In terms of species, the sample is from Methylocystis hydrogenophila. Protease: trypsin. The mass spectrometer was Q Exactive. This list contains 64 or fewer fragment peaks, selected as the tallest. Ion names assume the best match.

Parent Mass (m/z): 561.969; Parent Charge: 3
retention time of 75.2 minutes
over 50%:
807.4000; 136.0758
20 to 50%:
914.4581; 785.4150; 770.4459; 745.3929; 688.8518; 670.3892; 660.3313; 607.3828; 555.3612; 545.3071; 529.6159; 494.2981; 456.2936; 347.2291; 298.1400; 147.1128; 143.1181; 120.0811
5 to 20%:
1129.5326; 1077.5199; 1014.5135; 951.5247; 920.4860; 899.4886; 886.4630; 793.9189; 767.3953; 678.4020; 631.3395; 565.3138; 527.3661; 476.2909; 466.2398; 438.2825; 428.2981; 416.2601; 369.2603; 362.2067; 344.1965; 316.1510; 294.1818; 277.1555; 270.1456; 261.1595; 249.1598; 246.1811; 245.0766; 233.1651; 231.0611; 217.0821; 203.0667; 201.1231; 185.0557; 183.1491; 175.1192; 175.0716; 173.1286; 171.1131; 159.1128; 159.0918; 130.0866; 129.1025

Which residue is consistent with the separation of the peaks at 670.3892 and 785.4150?
That is a gap of 115.0258, so it matches aspartate (D) (residue mass 115.0269).

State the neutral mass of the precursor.
It is 1682.885 Da, since (m/z − 1.00728) × 3 gives that value.

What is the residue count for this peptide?
14 residues in total.

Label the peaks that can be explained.
147.1128 is y1; 246.1811 is y2; 347.2291 is y3; 494.2981 is y4; 607.3828 is y5; 770.4459 is y6; 899.4886 is y7; 1014.5135 is y8; 1129.5326 is y9; 369.2603 is b3; 456.2936 is b4; 555.3612 is b5; 670.3892 is b6; 785.4150 is b7; 914.4581 is b8; 1077.5199 is b9; 129.1025 is y1-H2O; 130.0866 is y1-NH3; 476.2909 is y4-H2O; 120.0811 is b2-NH3++; 438.2825 is b4-H2O; 660.3313 is b11-H2O++; 428.2981 is a4; 527.3661 is a5; 886.4630 is a8; 173.1286 is internal IS-CO; 201.1231 is internal IS; 203.0667 is internal DD-CO; 217.0821 is internal DE-CO; 231.0611 is internal DD; 233.1651 is internal LF-CO; 245.0766 is internal DE; 249.1598 is internal YL-CO; 261.1595 is internal LF; 277.1555 is internal YL; 344.1965 is internal LFT-H2O; 362.2067 is internal LFT; 136.0758 is imm(Y)

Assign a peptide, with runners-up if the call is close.
RVISVDDEYLFTVK - firm, 99%

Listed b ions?
b3, b4, b5, b6, b7, b8 and b9.

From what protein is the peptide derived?
Membrane protein insertase YidC (yidC, A0A9W6GTI9, Methylocystis echinoides), residues 177 to 190 (not unique: other genes encoding it, 1).

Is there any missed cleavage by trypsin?
Yes: after R1 (1 in all).

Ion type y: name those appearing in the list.
y1, y2, y3, y4, y5, y6, y7, y8 and y9.